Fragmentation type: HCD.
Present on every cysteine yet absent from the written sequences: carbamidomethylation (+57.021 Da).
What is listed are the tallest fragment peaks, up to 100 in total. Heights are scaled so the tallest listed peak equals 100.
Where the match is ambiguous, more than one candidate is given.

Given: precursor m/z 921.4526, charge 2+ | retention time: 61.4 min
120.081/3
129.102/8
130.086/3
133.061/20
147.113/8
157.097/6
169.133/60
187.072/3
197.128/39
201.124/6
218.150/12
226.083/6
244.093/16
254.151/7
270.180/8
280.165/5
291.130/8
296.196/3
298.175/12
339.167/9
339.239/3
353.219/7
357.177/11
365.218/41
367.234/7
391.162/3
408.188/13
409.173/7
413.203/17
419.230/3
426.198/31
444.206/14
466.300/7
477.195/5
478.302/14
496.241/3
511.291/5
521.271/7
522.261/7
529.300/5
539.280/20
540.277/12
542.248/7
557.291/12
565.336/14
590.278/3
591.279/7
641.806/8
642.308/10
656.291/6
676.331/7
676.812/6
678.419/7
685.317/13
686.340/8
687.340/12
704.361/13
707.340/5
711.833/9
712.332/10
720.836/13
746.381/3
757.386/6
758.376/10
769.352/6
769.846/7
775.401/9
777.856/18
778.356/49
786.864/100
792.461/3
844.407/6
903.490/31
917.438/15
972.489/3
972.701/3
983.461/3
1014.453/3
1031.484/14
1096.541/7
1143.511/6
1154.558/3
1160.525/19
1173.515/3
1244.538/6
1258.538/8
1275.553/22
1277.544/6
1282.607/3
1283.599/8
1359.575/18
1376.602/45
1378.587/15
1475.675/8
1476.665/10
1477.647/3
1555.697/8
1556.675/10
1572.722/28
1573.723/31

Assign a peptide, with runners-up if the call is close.
VGIPVTDENGNRLGESAN
Confidence: confident, 99%

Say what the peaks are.
- y1, 133.061
- y3, 291.130
- y5, 477.195
- y6, 590.278
- y7, 746.381
- y9, 917.438
- y10, 1031.484
- y11, 1160.525
- y12, 1275.553
- y13, 1376.602
- y14, 1475.675
- y15, 1572.722
- y15++, 786.864
- b2, 157.097
- b3, 270.180
- b4, 367.234
- b5, 466.300
- y2-NH3, 187.072
- y10-NH3, 1014.453
- y11-NH3, 1143.511
- y12-NH3, 1258.538
- y13-NH3, 1359.575
- y15-NH3, 1555.697
- y15-H2O++, 777.856
- y15-NH3++, 778.356
- a2, 129.102
- a4, 339.239
- int PVT-H2O, 280.165
- int PVT, 298.175
- int PVTD, 413.203
- int PVTDE, 542.248
- int PVTDEN, 656.291
- y15 13C, 1573.723

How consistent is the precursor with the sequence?
Referenced to the computed m/z of 921.4530, the error is -0.5 ppm.

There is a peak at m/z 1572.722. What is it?
Peak m/z 1572.722 -> y15: the last 15 residues (PVTDENGNRLGESAN), charge 1+.

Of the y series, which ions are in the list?
y1, y3, y5, y6, y7, y9, y10, y11, y12, y13, y14 and y15.

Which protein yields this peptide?
Sideroflexin-1 (SFXN1, Q9H9B4), residues 203 to 220.